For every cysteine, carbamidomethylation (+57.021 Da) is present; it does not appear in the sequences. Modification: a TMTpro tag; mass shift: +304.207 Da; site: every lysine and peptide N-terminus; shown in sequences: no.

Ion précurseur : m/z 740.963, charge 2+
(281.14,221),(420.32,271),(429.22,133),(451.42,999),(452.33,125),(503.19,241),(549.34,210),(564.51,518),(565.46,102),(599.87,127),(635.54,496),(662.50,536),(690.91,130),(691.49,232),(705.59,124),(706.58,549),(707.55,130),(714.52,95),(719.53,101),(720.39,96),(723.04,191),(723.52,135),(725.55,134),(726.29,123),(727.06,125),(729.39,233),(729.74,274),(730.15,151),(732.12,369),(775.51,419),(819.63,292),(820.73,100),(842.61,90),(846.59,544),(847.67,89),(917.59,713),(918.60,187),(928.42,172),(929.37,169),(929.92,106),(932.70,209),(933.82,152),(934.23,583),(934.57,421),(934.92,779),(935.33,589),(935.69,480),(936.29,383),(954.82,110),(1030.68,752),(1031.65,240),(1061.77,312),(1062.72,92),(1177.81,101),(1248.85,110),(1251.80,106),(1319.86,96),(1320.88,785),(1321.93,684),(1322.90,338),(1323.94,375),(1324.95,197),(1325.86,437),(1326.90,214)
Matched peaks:
420.32,b1+
451.42,y1+
452.33,y1+ isotope
549.34,b2+
564.51,y2+
565.46,y2+ isotope
635.54,y3+
662.50,b3+
706.58,y4+
707.55,y4+ isotope
732.12,precursor-H2O++
775.51,b4+
819.63,y5+
820.73,y5+ isotope
846.59,b5+
847.67,b5+ isotope
917.59,b6+
918.60,b6+ isotope
932.70,y6+
933.82,y6+ isotope
1030.68,b7+
1031.65,b7+ isotope
1061.77,y7+
1062.72,y7+ isotope
Candidates, best first:
* DELLAAIK: 0.99
Mods: only the fixed ones
Formula: C55[13C]14H119N11[15N]4O19
Intensity explained: 45%
From protein: Collagen alpha-1(XII) chain (COL12A1, Q99715)
Protein positions: 201-208
Stretches of unproven order: none

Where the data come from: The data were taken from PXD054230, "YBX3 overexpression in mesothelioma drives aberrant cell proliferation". Organism(s): Homo sapiens. The sample: material: cultured cells; extract: OOPS interface (RNA-bound proteins); mixed conditions: mesothelioma patient-derived cell lines 7T, 8T, 13T and healthy primary control cells. Proteolytic enzyme: trypsin. Note that the data were acquired on Orbitrap Fusion Lumos with CID fragmentation. Fragment masses are of low resolution, good to about 0.5 m/z.